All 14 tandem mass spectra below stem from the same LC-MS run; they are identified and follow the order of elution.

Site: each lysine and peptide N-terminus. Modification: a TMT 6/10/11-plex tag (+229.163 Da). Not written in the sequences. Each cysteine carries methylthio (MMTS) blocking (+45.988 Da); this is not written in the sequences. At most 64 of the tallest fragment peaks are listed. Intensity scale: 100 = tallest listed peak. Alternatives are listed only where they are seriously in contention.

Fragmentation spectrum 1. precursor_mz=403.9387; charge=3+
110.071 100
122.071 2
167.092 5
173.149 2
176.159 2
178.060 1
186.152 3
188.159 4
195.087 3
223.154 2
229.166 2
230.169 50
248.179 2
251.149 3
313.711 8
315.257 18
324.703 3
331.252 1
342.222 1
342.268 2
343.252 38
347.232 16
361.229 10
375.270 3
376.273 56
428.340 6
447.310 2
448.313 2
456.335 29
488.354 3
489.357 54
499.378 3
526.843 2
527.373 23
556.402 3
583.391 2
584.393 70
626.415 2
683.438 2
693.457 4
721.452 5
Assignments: {"y1 +K": 376.273, "y2 +L": 489.357, "y3 +H": 626.415, "y3^2": 313.711, "y4 +G": 683.438, "y4^2": 342.222, "b1 +L": 343.252, "b2 +L": 456.335, "b3 +A": 527.373, "b4 +G": 584.393, "b5 +H": 721.452, "b5^2": 361.229, "a1": 315.257, "a2": 428.340, "a3": 499.378, "a4": 556.402, "a5": 693.457, "GH-28 internal": 167.092, "GH internal": 195.087, "HL-28 internal": 223.154, "HL internal": 251.149, "immonium H": 110.071, "tag ion": 230.169}
Putative peptide: LLAGHLK - 99%
Chemical formula: C51[13C]8H102N12[15N]2O12

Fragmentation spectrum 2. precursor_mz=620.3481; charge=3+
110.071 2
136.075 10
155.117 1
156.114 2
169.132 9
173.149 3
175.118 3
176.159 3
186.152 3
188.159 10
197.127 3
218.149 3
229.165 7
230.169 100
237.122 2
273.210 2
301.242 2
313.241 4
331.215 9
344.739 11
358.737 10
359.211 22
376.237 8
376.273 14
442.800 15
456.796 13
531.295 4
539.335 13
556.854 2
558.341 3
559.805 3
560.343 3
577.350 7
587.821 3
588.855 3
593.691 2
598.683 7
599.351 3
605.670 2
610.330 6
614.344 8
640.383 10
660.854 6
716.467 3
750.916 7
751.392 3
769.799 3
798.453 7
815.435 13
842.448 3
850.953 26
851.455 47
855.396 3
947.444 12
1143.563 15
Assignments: {"y1 +K": 376.273, "y2 +Y": 539.335, "y3 +T": 640.383, "y5 +GT": 798.453, "y6 +C": 947.444, "y8 +PV": 1143.563, "y9^2 +K": 750.916, "b1 +E": 359.211, "b2 +K": 716.467, "b2^2": 358.737, "b4^2 +PV": 456.796, "b5^2 +C": 531.295, "b6^2 +G": 559.805, "b7^2 +T": 610.330, "b8^2 +T": 660.854, "a1": 331.215, "precursor-18^3": 614.344, "immonium Y": 136.075, "tag ion": 230.169}
Putative peptide: EKPVCGTTYK - 99%
Chemical formula: C74[13C]12H142N15[15N]3O22S2

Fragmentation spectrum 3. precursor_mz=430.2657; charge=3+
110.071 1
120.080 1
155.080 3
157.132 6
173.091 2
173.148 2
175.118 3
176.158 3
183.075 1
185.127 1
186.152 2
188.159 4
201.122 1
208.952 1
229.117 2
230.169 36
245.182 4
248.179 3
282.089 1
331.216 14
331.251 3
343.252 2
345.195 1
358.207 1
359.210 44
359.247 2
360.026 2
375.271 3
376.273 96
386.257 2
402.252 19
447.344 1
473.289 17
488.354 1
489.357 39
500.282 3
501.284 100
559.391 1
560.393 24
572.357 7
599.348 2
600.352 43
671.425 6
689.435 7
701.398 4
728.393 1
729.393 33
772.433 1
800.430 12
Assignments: {"y1 +K": 376.273, "y2 +L": 489.357, "y2^2": 245.182, "y3 +A": 560.393, "y4 +E": 689.435, "b1 +E": 359.210, "b3 +AA": 501.284, "b4 +V": 600.352, "b5 +E": 729.393, "b6 +A": 800.430, "y1-17": 359.247, "y4-18": 671.425, "a1": 331.216, "a2": 402.252, "a3": 473.289, "a4": 572.357, "a5": 701.398, "a6": 772.433, "AL-28 internal": 157.132, "AL internal": 185.127, "VE-28 internal": 201.122, "VE internal": 229.117, "tag ion": 230.169}
Putative peptide: EAAVEALK - 99%
Chemical formula: C52[13C]8H103N11[15N]2O17

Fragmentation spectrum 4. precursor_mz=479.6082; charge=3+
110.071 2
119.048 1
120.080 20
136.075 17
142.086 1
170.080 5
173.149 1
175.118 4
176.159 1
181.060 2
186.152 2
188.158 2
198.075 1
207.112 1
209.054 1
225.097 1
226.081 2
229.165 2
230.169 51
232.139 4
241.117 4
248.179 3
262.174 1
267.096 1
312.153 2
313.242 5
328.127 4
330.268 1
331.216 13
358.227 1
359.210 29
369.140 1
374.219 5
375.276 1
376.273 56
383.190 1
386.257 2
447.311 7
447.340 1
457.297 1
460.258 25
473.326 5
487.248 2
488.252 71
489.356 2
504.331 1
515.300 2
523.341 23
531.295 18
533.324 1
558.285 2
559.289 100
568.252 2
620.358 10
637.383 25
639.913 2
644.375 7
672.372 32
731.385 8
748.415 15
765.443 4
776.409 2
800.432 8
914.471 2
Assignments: {"y1 +K": 376.273, "y2 +F": 523.341, "y2^2": 262.174, "y3 +N": 637.383, "y4 +Q": 765.443, "b1 +E": 359.210, "b2 +E": 488.252, "b3 +A": 559.289, "b4 +I": 672.372, "b5 +Q": 800.432, "b6 +N": 914.471, "y3-17": 620.358, "y4-17": 748.415, "a1": 331.216, "a2": 460.258, "a3": 531.295, "a4": 644.375, "immonium F": 120.080, "tag ion": 230.169}
Putative peptide: EEAIQNFK - 99%
Chemical formula: C59[13C]8H107N13[15N]2O19

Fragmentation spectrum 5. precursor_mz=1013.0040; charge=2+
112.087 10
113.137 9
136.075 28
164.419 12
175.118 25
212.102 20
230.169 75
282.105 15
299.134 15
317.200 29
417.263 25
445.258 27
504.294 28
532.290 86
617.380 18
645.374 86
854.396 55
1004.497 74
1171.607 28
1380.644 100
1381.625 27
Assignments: {"y1 +R": 175.118, "y7": 854.396, "b1 +S": 317.200, "b2 +Q": 445.258, "b3 +S": 532.290, "b4 +L": 645.374, "b9": 1171.607, "a2": 417.263, "a3": 504.294, "a4": 617.380, "precursor-17^2": 1004.497, "PN internal": 212.102, "PNS internal": 299.134, "immonium R-17": 112.087, "immonium Y": 136.075, "tag ion": 230.169}
Putative peptide: SQSLPNSLDYAQTSER - 90%
Chemical formula: C82[13C]4H138N23[15N]O32 | Protein match: Regulator of microtubule dynamics protein 3 (Rmdn3, Q66H15)

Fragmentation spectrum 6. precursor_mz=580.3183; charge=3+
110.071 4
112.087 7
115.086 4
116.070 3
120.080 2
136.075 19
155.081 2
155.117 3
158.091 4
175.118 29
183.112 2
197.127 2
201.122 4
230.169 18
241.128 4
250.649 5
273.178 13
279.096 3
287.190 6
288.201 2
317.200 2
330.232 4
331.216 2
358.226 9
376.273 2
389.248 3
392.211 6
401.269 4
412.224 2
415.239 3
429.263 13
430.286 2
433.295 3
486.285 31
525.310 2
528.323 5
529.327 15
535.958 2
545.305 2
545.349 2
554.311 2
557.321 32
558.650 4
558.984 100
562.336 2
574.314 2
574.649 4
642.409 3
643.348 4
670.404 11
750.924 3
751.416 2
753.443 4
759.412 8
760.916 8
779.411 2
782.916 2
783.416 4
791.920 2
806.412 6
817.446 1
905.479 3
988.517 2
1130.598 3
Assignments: {"y1 +R": 175.118, "y2 +R": 331.216, "y4 +IT": 545.349, "y4^2": 273.178, "y6^2 +YD": 412.224, "b1 +G": 287.190, "b2 +A": 358.226, "b3 +A": 429.263, "b4 +G": 486.285, "b5 +A": 557.321, "b6 +L": 670.404, "b7 +M[Oxidation]": 817.446, "b13^2": 782.916, "y1-17": 158.091, "y3-17": 415.239, "y4-17": 528.323, "y5-17": 643.348, "y6-17": 806.412, "y7-17": 905.479, "b7-64": 753.443, "b10-64": 1130.598, "a2": 330.232, "a3": 401.269, "a5": 529.327, "a6": 642.409, "precursor-64^3": 558.984, "precursor-18^3": 574.314, "YD internal": 279.096, "immonium R-17": 112.087, "immonium Y": 136.075, "tag ion": 230.169}
Putative peptide: GAAGALM[Oxidation]VYDITRR - 99%
Chemical formula: C72[13C]4H128N21[15N]O22S

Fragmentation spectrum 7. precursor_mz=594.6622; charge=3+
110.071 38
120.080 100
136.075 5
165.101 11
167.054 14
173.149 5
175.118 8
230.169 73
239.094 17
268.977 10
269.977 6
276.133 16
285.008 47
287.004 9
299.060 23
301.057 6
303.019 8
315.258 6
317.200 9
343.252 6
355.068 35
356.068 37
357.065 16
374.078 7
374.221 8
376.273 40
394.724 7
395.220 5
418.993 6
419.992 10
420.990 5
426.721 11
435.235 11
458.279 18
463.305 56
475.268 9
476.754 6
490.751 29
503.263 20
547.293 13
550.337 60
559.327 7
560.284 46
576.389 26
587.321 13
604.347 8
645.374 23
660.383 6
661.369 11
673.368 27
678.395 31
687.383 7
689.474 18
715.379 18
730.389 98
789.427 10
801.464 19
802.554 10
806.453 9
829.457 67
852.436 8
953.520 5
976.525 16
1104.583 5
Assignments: {"y1 +K": 376.273, "y2 +S": 463.305, "y3 +S": 550.337, "y4 +Q": 678.395, "y5 +Q": 806.453, "y6 +F": 953.520, "b1 +S": 317.200, "b2 +G": 374.221, "b3 +E": 503.263, "b4 +G": 560.284, "b5 +L": 673.368, "b6 +G": 730.389, "b7 +V": 829.457, "b8 +F": 976.525, "b9 +Q": 1104.583, "y4-18": 660.383, "y4-17": 661.369, "y5-17": 789.427, "y5-18^2": 394.724, "y5-17^2": 395.220, "a3": 475.268, "a5": 645.374, "a7": 801.464, "FQ internal": 276.133, "immonium F": 120.080, "tag ion": 230.169}
Putative peptide: SGEGLGVFQQSSK - 99%
Chemical formula: C72[13C]8H130N18[15N]2O25

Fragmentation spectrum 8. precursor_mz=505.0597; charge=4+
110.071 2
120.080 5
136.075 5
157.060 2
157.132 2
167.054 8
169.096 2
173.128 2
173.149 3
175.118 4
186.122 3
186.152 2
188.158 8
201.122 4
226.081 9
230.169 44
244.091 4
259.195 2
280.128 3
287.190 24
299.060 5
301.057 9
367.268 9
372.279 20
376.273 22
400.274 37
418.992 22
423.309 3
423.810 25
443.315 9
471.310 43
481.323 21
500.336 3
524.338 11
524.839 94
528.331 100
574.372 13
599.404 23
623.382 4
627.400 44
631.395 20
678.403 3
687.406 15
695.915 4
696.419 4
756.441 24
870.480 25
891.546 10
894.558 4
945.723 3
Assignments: {"y1 +K": 376.273, "y2^2 +K": 367.268, "y3^2 +L": 423.810, "y4^2 +D": 481.323, "y5^2 +S": 524.839, "y6^2 +V": 574.372, "y7^2 +N": 631.395, "y8^2 +E": 695.915, "b1 +G": 287.190, "b2 +L": 400.274, "b3 +A": 471.310, "b4 +G": 528.331, "b5 +V": 627.400, "b6 +E": 756.441, "b7 +N": 870.480, "y8-17^2": 687.406, "a1": 259.195, "a2": 372.279, "a3": 443.315, "a4": 500.336, "a5": 599.404, "EN-18 internal": 226.081, "EN internal": 244.091, "tag ion": 230.169, "y8^2 iso1": 696.419}
Putative peptide: GLAGVENVSDLKK - 99%
Chemical formula: C81[13C]12H160N19[15N]3O26 | Protein match: Glycogen phosphorylase, muscle form (Pygm, P09812)

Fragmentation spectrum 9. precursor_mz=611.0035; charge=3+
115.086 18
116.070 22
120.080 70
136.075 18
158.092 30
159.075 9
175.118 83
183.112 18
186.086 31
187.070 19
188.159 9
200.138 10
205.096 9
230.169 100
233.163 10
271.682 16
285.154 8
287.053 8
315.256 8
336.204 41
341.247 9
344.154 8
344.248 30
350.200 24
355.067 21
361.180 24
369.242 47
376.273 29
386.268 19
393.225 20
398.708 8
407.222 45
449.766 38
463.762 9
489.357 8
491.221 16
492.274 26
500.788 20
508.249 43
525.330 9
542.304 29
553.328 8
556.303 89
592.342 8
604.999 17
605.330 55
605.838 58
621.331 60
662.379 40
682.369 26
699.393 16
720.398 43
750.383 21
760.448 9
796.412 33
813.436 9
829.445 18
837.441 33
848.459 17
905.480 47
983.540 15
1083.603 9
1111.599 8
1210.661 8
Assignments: {"y1 +R": 175.118, "y3 +GE": 361.180, "y4 +F": 508.249, "y5 +L": 621.331, "y6 +V": 720.398, "y7 +Q": 848.459, "y8 +G": 905.480, "b1 +R": 386.268, "b4 +PSE": 699.393, "b4^2": 350.200, "b5 +N": 813.436, "b5^2": 407.222, "b6^2 +L": 463.762, "b7 +G": 983.540, "b7^2": 492.274, "b8 +Q": 1111.599, "b8^2": 556.303, "b9 +V": 1210.661, "b9^2": 605.838, "b10^2 +L": 662.379, "y1-17": 158.092, "y3-17": 344.154, "y4-17": 491.221, "b3-17": 553.328, "b4-17": 682.369, "b5-17": 796.412, "b5-17^2": 398.708, "a8": 1083.603, "precursor-18^3": 604.999, "precursor-17^3": 605.330, "GE-28 internal": 159.075, "GQ internal": 186.086, "GE internal": 187.070, "FG internal": 205.096, "NLG internal": 285.154, "immonium F": 120.080, "tag ion": 230.169}
Putative peptide: RPSENLGQVLFGER - 99%
Chemical formula: C77[13C]4H132N23[15N]O24

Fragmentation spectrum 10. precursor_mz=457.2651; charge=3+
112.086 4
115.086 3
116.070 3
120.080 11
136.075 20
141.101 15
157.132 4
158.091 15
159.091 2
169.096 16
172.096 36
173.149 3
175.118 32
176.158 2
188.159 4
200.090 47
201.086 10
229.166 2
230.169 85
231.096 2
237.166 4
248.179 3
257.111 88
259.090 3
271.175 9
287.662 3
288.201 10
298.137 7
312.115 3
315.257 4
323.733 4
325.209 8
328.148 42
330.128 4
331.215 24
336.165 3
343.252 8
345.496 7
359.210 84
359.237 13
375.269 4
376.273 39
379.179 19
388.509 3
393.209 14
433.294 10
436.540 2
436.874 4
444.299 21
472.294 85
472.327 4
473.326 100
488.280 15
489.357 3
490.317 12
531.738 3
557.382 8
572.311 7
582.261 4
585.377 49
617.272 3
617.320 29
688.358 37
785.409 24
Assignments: {"y1 +R": 175.118, "y2 +L": 288.201, "y3 +A": 359.237, "y4 +E": 488.280, "y5 +E": 617.320, "y6 +A": 688.358, "y7 +P": 785.409, "y7^2": 393.209, "b1 +E": 359.210, "b2 +L": 472.294, "b3 +I": 585.377, "y1-17": 158.091, "y2-17": 271.175, "y6-17^2": 336.165, "a1": 331.215, "a2": 444.299, "a3": 557.382, "PA-28 internal": 141.101, "PA internal": 169.096, "AE internal": 201.086, "EE-28 internal": 231.096, "EE internal": 259.090, "PAE internal": 298.137, "AEE-18 internal": 312.115, "AEE internal": 330.128, "immonium R-17": 112.086, "tag ion": 230.169}
Putative peptide: ELIPAEEALR - 99%
Chemical formula: C58[13C]4H105N14[15N]O19

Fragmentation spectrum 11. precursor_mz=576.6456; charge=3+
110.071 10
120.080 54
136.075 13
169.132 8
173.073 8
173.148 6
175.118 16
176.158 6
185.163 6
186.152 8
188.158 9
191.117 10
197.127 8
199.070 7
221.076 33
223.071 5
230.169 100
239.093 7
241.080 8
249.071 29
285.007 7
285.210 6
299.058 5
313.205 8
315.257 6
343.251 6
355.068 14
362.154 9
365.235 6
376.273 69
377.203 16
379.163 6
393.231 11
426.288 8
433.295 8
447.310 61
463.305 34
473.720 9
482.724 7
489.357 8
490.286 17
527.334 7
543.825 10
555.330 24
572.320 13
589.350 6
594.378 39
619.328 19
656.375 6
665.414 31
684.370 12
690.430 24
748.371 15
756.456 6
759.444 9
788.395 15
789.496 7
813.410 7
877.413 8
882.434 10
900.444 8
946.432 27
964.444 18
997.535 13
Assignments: {"y1 +K": 376.273, "y2 +A": 447.310, "y3 +F": 594.378, "y4 +A": 665.414, "b1 +M[Oxidation]": 377.203, "b2 +L": 490.286, "b3 +E": 619.328, "b4 +E": 748.371, "b5 +E": 877.413, "b6 +S": 964.444, "b2-64": 426.288, "b3-64": 555.330, "b4-64": 684.370, "b5-64": 813.410, "b6-64": 900.444, "b6-18": 946.432, "immonium F": 120.080, "tag ion": 230.169}
Putative peptide: M[Oxidation]LEEESVAFAK - 99%
Chemical formula: C71[13C]8H128N14[15N]2O24S

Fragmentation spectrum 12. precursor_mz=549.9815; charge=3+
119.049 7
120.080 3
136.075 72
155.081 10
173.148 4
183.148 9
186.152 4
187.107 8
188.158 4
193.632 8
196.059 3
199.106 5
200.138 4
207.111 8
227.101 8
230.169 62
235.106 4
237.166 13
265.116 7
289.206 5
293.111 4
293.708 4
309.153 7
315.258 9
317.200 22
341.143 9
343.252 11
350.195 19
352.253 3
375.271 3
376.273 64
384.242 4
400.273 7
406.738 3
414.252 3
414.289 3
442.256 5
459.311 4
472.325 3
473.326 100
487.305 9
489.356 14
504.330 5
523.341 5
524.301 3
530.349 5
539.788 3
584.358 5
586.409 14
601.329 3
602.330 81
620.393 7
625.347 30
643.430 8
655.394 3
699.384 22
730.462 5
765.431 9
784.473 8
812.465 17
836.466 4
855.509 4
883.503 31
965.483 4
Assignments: {"y1 +K": 376.273, "y2 +P": 473.326, "y2^2": 237.166, "y4 +YE": 765.431, "y5 +A": 836.466, "b1 +I": 343.252, "b2 +G": 400.273, "b3 +S": 487.305, "b4 +D": 602.330, "b5 +P": 699.384, "b6 +L": 812.465, "b7 +A": 883.503, "y3-18": 584.358, "a1": 315.258, "a3": 459.311, "a6": 784.473, "a7": 855.509, "EP-28 internal": 199.106, "AY-28 internal": 207.111, "EP internal": 227.101, "AY internal": 235.106, "YE-28 internal": 265.116, "YE internal": 293.111, "immonium Y": 136.075, "tag ion": 230.169}
Putative peptide: IGSDPLAYEPK - 99%
Chemical formula: C70[13C]8H124N14[15N]2O22

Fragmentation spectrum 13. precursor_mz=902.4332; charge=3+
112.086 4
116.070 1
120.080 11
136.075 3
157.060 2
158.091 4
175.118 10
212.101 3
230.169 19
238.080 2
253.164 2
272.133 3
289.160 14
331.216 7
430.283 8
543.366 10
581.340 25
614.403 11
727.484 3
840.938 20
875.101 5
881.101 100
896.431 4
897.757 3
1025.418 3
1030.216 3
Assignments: {"y1 +R": 175.118, "y2 +N": 289.160, "y10": 1025.418, "b1 +T": 331.216, "b2 +V": 430.283, "b3 +L": 543.366, "b4 +A": 614.403, "b5 +I": 727.484, "b8^2 +RYD": 581.340, "b13^2": 840.938, "y1-17": 158.091, "y2-17": 272.133, "precursor-64^3": 881.101, "precursor-18^3": 896.431, "immonium R-17": 112.086, "immonium F": 120.080, "immonium Y": 136.075, "tag ion": 230.169}
Putative peptide: TVLAIRYDAFGEDSSSAM[Oxidation]GAENR - 90%
Chemical formula: C111[13C]4H182N31[15N]O41S | Protein match: Nucleolar protein 58 (Nop58, Q9QZ86)

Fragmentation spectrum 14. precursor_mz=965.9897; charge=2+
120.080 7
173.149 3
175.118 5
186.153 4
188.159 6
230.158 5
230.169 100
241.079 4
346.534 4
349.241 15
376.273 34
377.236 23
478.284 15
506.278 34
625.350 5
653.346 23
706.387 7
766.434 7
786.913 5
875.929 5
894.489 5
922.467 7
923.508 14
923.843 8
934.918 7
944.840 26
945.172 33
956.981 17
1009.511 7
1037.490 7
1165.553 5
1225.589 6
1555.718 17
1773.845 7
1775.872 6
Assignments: {"y1 +K": 376.273, "y5": 706.387, "y7 +ES": 922.467, "y8 +D": 1037.490, "y9 +Q": 1165.553, "b1 +F": 377.236, "b2 +E": 506.278, "b3 +F": 653.346, "b4 +I": 766.434, "b5 +Q": 894.489, "b6 +D": 1009.511, "b8 +ES": 1225.589, "b12": 1555.718, "a1": 349.241, "a2": 478.284, "a3": 625.350, "precursor-18^2": 956.981, "immonium F": 120.080, "tag ion": 230.169}
Putative peptide: FEFIQDESGTGDK - 99%
Chemical formula: C80[13C]8H133N17[15N]2O29 | Protein match: Lactadherin (Mfge8, P70490)

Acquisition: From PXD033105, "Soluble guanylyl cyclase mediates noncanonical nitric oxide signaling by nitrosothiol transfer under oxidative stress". The study covers Mus musculus and Rattus norvegicus. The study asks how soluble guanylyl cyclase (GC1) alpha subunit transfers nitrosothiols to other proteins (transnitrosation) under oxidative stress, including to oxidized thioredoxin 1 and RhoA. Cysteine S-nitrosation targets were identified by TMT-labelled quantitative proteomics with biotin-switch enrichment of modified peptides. The peptides come from proteins digested with trypsin. Instrument = Q Exactive HF.